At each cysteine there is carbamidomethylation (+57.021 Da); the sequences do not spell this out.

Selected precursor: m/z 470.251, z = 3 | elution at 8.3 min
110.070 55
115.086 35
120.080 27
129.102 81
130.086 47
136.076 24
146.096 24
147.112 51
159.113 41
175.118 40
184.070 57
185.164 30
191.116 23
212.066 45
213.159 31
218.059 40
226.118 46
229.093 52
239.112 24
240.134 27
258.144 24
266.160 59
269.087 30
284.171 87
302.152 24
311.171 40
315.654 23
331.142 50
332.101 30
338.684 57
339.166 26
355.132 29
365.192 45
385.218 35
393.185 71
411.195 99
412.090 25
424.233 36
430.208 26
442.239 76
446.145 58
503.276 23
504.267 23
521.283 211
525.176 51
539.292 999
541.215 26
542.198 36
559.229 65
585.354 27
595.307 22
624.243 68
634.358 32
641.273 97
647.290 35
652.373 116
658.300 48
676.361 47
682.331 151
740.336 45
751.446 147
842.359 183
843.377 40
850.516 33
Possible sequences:
1) NNGCLVVLPGTHK: 0.99
Mods: only the fixed ones | Theoretical neutral mass: 1407.7293 Da | Bonds covered: 10 of 12 | Observed mass: 1407.731 Da
Matched peaks:
147.112  y1
284.171  y2
385.218  y3
442.239  y4
539.292  y5
652.373  y6
751.446  y7
850.516  y8
229.093  b2
446.145  b4
559.229  b5
658.300  b6
129.102  y1-H2O
130.086  y1-NH3
266.160  y2-H2O
424.233  y4-H2O
521.283  y5-H2O
634.358  y6-H2O
212.066  b2-NH3
269.087  b3-NH3
541.215  b5-H2O
542.198  b5-NH3
641.273  b6-NH3
740.336  b7-NH3
185.164  internal LV-CO
213.159  internal LV
218.059  internal GC
239.112  internal TH
331.142  internal GCL
332.101  internal NGC
393.185  internal PGTH
430.208  internal GCLV
110.070  immonium H

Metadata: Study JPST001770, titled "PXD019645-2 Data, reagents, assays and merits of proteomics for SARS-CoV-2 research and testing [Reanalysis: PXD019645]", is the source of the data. The digest was prepared with trypsin. Acquisition was done on Orbitrap Fusion Lumos.